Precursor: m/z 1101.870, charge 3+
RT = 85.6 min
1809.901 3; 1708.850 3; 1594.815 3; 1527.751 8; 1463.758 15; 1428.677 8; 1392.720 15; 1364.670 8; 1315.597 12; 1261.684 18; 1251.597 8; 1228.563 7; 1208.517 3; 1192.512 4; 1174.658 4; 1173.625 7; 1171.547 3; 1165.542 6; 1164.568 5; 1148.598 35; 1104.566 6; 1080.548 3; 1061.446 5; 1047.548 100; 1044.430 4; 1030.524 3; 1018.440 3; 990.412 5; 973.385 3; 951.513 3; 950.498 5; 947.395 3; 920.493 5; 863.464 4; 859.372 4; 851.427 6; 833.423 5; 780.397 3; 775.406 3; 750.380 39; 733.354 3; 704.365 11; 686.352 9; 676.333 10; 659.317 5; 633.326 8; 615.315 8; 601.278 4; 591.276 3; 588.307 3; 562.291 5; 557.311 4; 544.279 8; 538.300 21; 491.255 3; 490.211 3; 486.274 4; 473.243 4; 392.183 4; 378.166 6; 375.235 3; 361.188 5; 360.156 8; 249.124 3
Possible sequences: unidentified
Precursor neutral mass: 3302.588 Da

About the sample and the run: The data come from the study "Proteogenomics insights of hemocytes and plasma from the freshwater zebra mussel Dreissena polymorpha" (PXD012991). This one is from Dreissena polymorpha. enzyme=trypsin. The instrument in this experiment was Q Exactive.